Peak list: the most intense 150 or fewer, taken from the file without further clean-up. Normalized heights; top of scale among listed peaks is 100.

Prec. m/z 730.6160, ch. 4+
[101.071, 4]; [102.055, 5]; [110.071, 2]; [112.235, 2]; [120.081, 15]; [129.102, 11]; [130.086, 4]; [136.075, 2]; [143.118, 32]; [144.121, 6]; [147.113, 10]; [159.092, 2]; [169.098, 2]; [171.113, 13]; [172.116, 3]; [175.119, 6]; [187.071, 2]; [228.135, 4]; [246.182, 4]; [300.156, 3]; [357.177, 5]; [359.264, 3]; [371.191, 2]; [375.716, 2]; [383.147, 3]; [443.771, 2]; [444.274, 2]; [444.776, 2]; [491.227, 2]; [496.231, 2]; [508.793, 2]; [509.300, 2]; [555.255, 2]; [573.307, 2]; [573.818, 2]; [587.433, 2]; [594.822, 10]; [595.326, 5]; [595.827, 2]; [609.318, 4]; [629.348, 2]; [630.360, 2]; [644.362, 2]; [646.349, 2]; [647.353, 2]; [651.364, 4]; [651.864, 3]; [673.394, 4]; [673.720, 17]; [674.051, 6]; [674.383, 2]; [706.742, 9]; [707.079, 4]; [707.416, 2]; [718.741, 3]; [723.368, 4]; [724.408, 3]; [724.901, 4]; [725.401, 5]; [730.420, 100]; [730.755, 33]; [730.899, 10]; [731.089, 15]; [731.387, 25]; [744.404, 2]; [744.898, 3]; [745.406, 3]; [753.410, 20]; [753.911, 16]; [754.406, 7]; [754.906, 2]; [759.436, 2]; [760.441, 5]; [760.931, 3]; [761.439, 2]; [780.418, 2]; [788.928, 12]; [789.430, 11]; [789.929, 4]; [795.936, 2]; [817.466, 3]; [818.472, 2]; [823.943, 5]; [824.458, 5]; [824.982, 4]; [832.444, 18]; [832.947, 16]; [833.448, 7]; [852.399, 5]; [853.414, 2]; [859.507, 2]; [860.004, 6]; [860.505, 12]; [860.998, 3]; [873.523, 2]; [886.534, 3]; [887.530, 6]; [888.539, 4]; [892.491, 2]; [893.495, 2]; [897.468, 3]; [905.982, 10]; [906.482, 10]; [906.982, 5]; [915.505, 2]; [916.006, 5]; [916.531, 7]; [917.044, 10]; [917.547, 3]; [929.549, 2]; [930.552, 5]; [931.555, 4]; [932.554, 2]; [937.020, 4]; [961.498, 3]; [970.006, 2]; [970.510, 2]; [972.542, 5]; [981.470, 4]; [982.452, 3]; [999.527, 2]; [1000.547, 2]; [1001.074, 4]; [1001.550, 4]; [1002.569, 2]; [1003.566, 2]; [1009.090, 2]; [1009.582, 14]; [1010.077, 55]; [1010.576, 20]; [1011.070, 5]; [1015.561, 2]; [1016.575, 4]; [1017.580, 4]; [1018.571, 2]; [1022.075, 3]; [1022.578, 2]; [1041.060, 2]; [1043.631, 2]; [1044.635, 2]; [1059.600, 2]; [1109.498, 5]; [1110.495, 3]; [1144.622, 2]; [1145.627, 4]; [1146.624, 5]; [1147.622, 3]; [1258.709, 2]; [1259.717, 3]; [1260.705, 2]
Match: MNHLLNEEQFSAGFLPAWFEARRR [0.99]
Modifications: none; Molecular formula: C132H195N39O35S; Monoisotopic mass: 2918.4399 Da; Mass error: -1.7 ppm; Matched intensity: 28%; Backbone bonds with an ion: 13 of 23; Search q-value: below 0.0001; Source protein: SufBD protein (Amuc_0489, B2UNV7); Species: Akkermansia muciniphila
Peak labels: {"175.12": "y1", "594.82": "y9(2+)", "651.36": "y10(2+)", "724.90": "y11(2+)", "753.41": "y12(2+)", "788.93": "y13(2+)", "832.44": "y14(2+)", "905.98": "y15(2+)", "970.01": "y16(2+)", "383.15": "b3", "496.23": "b4", "609.32": "b5", "852.40": "b7", "491.23": "b8(2+)", "1109.50": "b9", "555.26": "b9(2+)", "744.40": "y12-H2O(2+)", "744.90": "y12-NH3(2+)", "780.42": "y13-NH3(2+)", "897.47": "y15-NH3(2+)", "961.50": "y16-NH3(2+)", "101.07": "immonium Q", "102.06": "immonium E", "110.07": "immonium H", "120.08": "immonium F", "159.09": "immonium W", "595.33": "y9(2+) M+1", "595.83": "y9(2+) M+2", "651.86": "y10(2+) M+1", "725.40": "y11(2+) M+1", "745.41": "y12-NH3(2+) M+1", "753.91": "y12(2+) M+1", "754.41": "y12(2+) M+2", "754.91": "y12(2+) M+3", "789.43": "y13(2+) M+1", "789.93": "y13(2+) M+2", "832.95": "y14(2+) M+1", "833.45": "y14(2+) M+2", "906.48": "y15(2+) M+1", "906.98": "y15(2+) M+2", "970.51": "y16(2+) M+1", "1110.50": "b9 M+1"}
Another precursor seems to contribute: AVGEIAKFLIEEGQDKVLVK, charge 3, m/z 729.42; its peaks: y1 147.11, b2 171.11, b3 228.14, y2 246.18, b4 357.18, y3 359.26, y8 886.53, b9 929.55, y10 1144.62

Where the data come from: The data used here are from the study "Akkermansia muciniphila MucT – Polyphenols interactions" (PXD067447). The origin of the sample is Akkermansia muciniphila ATCC BAA-835. Conditions of this sample: strain: MucT (ATCC BAA-835); material: cells; medium: basal medium; treatment: vehicle control; time: 12 h. Cleavage enzyme: trypsin. Instrument: Orbitrap Exploris 480 (fragmentation by HCD).